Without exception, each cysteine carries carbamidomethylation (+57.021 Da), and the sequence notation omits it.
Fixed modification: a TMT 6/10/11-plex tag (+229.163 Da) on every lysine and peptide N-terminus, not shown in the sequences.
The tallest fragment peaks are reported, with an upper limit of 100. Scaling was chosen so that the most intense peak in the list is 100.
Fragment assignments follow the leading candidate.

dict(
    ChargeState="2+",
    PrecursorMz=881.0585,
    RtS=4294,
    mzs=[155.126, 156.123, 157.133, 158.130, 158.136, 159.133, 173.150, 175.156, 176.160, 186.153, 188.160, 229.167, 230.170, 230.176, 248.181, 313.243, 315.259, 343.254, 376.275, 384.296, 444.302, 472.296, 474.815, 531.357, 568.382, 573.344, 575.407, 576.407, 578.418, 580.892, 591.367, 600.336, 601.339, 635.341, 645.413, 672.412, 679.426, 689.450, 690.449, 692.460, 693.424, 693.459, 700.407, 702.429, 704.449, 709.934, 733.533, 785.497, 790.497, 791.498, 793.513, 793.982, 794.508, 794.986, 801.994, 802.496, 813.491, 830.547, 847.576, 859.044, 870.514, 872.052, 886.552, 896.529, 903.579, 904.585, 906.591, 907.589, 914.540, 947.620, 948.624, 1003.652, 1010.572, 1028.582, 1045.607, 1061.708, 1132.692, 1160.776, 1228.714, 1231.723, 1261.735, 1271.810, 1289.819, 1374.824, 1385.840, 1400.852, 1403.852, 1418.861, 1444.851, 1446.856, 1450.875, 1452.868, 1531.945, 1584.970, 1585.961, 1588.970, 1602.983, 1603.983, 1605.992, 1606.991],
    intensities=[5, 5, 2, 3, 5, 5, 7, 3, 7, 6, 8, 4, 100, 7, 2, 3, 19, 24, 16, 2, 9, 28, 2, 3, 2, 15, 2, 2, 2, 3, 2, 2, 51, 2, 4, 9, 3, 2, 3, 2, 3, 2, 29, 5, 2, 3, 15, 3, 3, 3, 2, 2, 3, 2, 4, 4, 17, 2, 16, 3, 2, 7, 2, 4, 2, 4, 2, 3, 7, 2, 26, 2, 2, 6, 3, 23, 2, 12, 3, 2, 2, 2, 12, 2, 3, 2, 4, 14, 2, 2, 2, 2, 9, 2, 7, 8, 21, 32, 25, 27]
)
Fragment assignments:
- y1, 376.275
- y2, 733.533
- y3, 847.576
- y4, 948.624
- y4 2+, 474.815
- y5, 1061.708
- y5 2+, 531.357
- y6, 1160.776
- y6 2+, 580.892
- y7, 1289.819
- y7 2+, 645.413
- y8, 1418.861
- y8 2+, 709.934
- b1, 343.254
- b2, 472.296
- b3, 601.339
- b4, 700.407
- b5, 813.491
- b6, 914.540
- b7, 1028.582
- b8, 1385.840
- b8 2+, 693.424
- y3-NH3, 830.547
- y7-H2O, 1271.810
- y8-H2O, 1400.852
- b6-H2O, 896.529
- b7-H2O, 1010.572
- a1, 315.259
- a2, 444.302
- a3, 573.344
- a4, 672.412
- a5, 785.497
- parent-H2O 2+, 872.052
- whole tag, 230.170
Matches:
  LEEVLTNKK - 99%
Elemental formula: C71[13C]12H144N15[15N]3O22; Error: +0.5 ppm; Matched intensity: 62%; Backbone bonds with an ion: 8 of 8; Protein match: Glutathione S-transferase omega-1 (GSTO1, P78417); Residues: 153-161

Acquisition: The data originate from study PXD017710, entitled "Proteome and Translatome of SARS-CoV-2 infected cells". The specimen is from Homo sapiens. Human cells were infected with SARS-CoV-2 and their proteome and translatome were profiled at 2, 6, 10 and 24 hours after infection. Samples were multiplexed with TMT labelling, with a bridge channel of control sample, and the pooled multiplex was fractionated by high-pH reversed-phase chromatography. Conditions of this sample: run type: fraction series; material: cells; fraction: 6. Digestion enzyme: trypsin. MS2 spectra: HCD, acquired on Q Exactive HF.